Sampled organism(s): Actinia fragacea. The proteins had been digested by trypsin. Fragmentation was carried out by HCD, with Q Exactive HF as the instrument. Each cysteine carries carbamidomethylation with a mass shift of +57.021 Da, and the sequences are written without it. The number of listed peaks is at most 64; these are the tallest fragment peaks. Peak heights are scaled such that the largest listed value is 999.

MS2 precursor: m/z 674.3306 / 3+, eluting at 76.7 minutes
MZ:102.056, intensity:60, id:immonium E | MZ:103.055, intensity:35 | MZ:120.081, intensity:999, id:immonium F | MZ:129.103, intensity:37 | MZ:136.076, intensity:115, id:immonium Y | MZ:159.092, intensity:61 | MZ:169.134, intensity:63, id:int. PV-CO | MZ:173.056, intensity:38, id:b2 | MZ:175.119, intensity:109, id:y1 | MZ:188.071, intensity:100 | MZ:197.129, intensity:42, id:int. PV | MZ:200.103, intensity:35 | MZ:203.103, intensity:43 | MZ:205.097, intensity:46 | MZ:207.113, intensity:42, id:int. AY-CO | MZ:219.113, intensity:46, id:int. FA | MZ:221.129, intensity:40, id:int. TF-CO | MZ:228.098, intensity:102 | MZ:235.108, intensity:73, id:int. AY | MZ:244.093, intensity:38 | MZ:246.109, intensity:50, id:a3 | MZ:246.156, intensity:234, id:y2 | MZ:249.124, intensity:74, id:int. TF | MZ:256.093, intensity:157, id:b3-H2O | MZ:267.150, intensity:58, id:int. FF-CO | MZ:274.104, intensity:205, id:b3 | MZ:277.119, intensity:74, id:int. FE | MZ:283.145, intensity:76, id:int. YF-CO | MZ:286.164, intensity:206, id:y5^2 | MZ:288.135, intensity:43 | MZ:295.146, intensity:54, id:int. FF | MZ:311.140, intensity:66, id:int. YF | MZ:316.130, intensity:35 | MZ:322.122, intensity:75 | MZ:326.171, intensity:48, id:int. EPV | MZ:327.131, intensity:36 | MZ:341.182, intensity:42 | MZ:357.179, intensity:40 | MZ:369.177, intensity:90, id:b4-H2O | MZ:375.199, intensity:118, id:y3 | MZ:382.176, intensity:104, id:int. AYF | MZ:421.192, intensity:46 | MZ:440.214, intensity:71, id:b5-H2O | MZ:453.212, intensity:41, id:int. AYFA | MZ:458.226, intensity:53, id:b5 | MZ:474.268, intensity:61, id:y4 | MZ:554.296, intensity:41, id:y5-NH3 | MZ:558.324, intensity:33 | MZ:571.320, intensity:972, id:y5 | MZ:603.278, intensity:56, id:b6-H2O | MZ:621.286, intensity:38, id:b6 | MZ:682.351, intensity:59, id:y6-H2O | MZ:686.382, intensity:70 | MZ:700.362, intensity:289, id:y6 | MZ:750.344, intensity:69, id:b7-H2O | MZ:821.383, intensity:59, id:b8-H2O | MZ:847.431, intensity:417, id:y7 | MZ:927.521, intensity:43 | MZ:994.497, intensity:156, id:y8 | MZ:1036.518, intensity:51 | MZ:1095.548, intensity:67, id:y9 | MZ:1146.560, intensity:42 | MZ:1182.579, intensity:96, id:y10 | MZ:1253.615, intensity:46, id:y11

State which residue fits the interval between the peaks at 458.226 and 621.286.
Here the gap is 163.060, a match for tyrosine (Y) with its residue mass of 163.063.

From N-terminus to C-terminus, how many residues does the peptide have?
It contains 18 residues.

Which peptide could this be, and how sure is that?
#1 DGTIAYFASTFFEPVEAR: 99%

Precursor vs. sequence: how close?
Theory gives m/z 674.3265; the error is then +6.0 ppm.